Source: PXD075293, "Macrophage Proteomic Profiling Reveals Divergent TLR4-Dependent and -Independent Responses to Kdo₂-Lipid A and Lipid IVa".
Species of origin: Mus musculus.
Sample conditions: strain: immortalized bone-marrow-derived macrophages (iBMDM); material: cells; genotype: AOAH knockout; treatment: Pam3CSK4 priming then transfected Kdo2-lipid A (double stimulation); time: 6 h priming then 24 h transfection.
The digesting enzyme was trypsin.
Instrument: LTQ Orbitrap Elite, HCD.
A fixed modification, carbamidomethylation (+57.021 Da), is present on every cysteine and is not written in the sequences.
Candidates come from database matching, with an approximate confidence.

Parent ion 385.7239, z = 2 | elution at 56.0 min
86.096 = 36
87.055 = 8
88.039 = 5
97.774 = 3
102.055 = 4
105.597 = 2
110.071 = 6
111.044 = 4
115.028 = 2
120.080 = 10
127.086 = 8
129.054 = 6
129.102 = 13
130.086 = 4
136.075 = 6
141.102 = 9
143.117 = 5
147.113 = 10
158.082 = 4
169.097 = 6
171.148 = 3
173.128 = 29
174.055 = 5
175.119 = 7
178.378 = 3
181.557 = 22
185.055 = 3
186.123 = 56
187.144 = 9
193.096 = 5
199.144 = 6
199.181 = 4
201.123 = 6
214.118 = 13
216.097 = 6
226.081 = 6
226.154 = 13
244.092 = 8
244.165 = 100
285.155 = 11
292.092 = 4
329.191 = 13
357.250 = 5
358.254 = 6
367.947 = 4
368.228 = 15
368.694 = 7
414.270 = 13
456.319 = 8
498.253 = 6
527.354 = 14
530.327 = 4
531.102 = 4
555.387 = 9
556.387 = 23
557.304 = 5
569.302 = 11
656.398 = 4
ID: NELGLPK (0.98)
Chemical formula: C34H59N9O11 | Calculated monoisotopic mass: 769.4334 Da | Matched intensity: 39% | Backbone bonds with an ion: 6 of 6
Fragment assignments: 86.096 [L/I immonium]; 87.055 [a1]; 102.055 [E immonium]; 129.102 [y1-H2O]; 130.086 [y1-NH3]; 147.113 [y1]; 216.097 [a2]; 226.081 [b2-H2O]; 226.154 [y2-H2O]; 244.092 [b2]; 244.165 [y2]; 357.250 [y3]; 414.270 [y4]; 527.354 [y5]; 656.398 [y6]